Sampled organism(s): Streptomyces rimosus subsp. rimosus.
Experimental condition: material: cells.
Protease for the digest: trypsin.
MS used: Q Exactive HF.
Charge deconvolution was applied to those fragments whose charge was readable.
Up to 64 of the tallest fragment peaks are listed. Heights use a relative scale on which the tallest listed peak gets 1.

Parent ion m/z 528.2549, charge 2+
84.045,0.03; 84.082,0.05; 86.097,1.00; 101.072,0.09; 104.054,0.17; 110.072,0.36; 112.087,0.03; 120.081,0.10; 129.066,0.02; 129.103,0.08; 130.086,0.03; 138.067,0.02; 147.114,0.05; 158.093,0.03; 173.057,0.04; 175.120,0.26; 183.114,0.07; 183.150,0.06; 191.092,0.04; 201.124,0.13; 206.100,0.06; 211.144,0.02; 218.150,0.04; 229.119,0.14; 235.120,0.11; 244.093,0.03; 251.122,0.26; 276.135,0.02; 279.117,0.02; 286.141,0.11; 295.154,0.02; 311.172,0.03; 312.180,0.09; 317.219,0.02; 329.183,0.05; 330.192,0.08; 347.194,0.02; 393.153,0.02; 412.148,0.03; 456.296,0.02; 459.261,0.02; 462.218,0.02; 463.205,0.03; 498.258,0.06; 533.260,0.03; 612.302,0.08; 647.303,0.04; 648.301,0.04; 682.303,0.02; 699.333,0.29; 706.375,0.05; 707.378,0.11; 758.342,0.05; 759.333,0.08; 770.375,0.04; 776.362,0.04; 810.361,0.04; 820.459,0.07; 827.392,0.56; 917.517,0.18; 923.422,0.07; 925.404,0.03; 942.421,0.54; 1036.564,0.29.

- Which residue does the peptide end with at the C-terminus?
  Arginine, written R.

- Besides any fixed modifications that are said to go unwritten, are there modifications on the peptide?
  Negative.

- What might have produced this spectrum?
  IDGASNWHR, probability 99%

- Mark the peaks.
  175.120 = y1 | 312.180 = y2 | 498.258 = y3 | 612.302 = y4 | 699.333 = y5 | 770.375 = y6 | 827.392 = y7 | 942.421 = y8 | 229.119 = b2 | 286.141 = b3 | 158.093 = y1-NH3 | 295.154 = y2-NH3 | 682.303 = y5-NH3 | 810.361 = y7-NH3 | 463.205 = y8-NH3^2 | 201.124 = a2 | 101.072 = GA-CO internal | 129.066 = GA internal | 173.057 = DG internal | 244.093 = DGA internal | 86.097 = L/I immonium | 110.072 = H immonium | 112.087 = R-NH3 immonium

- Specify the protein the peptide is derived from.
  Aminopeptidase N (pepN1, A0ABY3YV62), residues 138 to 146.

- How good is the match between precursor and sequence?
  Calc. m/z 528.2545, error +0.8 ppm.

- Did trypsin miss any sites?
  None.